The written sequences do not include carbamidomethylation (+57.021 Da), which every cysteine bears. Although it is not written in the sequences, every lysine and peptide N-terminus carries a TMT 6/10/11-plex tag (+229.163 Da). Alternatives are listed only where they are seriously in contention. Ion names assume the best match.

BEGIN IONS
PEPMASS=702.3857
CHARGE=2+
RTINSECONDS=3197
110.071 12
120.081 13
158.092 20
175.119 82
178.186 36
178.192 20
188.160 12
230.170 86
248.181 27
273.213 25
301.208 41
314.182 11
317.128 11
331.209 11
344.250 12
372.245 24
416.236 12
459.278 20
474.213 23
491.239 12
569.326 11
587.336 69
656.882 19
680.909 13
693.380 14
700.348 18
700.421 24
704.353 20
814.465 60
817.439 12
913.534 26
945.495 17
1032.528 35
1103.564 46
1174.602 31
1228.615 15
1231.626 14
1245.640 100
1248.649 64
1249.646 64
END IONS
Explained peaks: y1-NH3 at 158.09; y1 at 175.12; cleaved tag at 230.17; a1 at 273.21; b1 at 301.21; y3-NH3 at 314.18; internal VCG at 317.13; y3 at 331.21; a2 at 344.25; b2 at 372.25; b3 at 459.28; y4-NH3 at 474.21; y4 at 491.24; b4-H2O at 569.33; b4 at 587.34; p-H2O++ at 693.38; b5 at 700.42; y6 at 704.35; b6 at 814.47; y7 at 817.44; b7 at 913.53; y8 at 945.50; y9 at 1032.53; y10 at 1103.56
Shortlist:
  AASQINVCGVR	0.99
Formula: C55[13C]4H103N18[15N]O18S
Precursor mass error: +1.0 ppm
Share of listed intensity explained: 60%
Backbone bonds with an ion: 9 of 10
Protein: KN motif and ankyrin repeat domain-containing protein 1 (KANK1, Q14678)
Order not fixed by the main ion series: G9-V10

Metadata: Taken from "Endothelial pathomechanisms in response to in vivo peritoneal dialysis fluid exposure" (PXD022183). Source species: Homo sapiens. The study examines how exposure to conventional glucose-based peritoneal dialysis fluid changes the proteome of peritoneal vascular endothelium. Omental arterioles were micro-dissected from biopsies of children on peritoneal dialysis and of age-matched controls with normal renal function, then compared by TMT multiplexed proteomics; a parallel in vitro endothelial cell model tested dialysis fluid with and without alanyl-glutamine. The sample was digested using trypsin. The fragmentation method was HCD, and the measurements were made on Q Exactive.